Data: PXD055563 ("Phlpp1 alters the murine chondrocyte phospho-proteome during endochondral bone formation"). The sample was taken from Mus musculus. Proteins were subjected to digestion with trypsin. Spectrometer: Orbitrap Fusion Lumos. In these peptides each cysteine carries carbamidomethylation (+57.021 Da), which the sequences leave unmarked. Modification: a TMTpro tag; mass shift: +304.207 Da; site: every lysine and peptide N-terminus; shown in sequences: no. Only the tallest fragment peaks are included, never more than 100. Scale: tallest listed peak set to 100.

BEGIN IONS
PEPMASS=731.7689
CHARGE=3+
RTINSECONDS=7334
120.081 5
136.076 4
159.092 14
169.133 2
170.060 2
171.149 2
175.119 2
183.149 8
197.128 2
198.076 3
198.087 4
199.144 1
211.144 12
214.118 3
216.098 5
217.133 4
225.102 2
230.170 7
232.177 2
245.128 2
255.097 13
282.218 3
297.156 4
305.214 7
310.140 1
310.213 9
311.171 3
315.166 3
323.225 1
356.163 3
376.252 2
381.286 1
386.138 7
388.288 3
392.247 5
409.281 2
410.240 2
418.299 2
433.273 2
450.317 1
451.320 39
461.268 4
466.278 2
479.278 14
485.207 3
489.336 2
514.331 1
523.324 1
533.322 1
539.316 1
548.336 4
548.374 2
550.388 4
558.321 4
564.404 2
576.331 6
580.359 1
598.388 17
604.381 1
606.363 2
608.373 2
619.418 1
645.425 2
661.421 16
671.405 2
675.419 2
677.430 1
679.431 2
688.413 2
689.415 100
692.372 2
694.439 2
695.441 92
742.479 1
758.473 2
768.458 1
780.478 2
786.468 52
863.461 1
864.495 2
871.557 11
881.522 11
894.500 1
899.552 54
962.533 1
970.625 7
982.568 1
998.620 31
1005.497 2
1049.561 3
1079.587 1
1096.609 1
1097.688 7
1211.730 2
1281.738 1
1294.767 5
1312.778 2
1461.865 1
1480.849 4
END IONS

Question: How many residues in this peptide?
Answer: It contains 14 residues.

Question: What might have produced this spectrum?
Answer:
* SSPLPLVVNTWPFK	confident, 99%

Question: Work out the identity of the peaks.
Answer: imm F (120.081) | imm W (159.092) | int VV-CO (171.149) | int PL-CO (183.149) | int NT-H2O (198.087) | int VV (199.144) | int PL (211.144) | int VN (214.118) | int NT (216.098) | int PF-CO (217.133) | int PF (245.128) | int VNT-H2O (297.156) | cleaved tag (305.214) | int PLV (310.213) | int VNT (315.166) | b1 (392.247) | int PLVV (409.281) | y1 (451.320) | b2-H2O (461.268) | b2 (479.278) | int PLVVN (523.324) | a3 (548.336) | b3-H2O (558.321) | b3 (576.331) | y2 (598.388) | int PLPLVV (619.418) | a4 (661.421) | b4-H2O (671.405) | y3-H2O (677.430) | b4 (689.415) | y3 (695.441) | a5 (758.473) | b5-H2O (768.458) | b5 (786.468) | y4-NH3 (864.495) | a6 (871.557) | y4 (881.522) | b6 (899.552) | a7 (970.625) | y5 (982.568) | b7 (998.620) | y6-NH3 (1079.587) | y6 (1096.609) | b8 (1097.688) | b9 (1211.730) | b10 (1312.778) | b11-H2O (1480.849)

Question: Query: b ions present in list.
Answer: b1, b2, b3, b4, b5, b6, b7, b8, b9 and b10.